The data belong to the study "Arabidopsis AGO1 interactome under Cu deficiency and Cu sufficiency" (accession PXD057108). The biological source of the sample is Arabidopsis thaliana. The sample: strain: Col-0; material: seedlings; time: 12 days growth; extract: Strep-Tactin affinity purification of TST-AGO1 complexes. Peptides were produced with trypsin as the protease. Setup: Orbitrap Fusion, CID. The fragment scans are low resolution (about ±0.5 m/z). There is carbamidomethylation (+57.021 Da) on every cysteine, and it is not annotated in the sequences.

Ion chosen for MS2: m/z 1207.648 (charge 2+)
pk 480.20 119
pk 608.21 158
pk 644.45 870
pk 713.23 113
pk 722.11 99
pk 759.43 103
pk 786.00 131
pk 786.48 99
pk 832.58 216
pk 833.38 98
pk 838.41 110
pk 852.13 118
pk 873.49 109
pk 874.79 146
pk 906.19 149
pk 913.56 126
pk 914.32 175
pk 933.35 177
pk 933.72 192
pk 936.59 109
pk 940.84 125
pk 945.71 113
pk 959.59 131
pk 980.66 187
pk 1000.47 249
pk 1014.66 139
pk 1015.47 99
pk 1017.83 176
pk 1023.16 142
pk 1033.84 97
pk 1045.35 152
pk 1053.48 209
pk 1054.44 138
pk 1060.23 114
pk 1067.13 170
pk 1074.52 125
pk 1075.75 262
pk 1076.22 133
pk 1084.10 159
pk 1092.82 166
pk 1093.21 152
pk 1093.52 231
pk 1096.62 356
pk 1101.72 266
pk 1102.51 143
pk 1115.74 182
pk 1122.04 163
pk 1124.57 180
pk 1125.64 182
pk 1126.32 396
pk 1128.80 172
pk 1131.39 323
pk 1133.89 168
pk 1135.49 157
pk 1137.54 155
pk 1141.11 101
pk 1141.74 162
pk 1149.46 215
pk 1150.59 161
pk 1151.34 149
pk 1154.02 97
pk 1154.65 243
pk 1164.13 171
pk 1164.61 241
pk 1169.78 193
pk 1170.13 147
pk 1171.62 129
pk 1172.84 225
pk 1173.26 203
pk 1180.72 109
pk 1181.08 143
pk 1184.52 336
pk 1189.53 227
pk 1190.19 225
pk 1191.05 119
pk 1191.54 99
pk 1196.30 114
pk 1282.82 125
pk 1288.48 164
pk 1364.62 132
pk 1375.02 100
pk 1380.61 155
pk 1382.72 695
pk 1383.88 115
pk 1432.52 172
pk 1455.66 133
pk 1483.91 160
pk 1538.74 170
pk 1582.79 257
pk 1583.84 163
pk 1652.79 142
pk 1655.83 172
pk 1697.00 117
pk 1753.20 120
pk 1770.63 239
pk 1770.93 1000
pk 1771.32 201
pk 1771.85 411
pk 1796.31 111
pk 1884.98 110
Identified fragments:
| m/z | ion |
|---|---|
| 644.45 | y6 |
| 759.43 | y7 |
| 832.58 | b8 |
| 933.35 | b9 |
| 959.59 | y9 |
| 1014.66 | b10-H2O |
| 1096.62 | y10 |
| 1151.34 | y22^2 |
| 1382.72 | y13 |
| 1383.88 | y13 iso1 |
| 1455.66 | b14 |
| 1582.79 | y15 |
| 1583.84 | y15 iso1 |
| 1655.83 | b16 |
| 1770.93 | b17 |
Interpretation: LSSKDSTITVGTQHSLDPLTSVK [0.90]
Intensity explained: 25% | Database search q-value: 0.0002 | Order not shown by the fragments: S2-I8, G11-Q13, S15-L16, P18-K23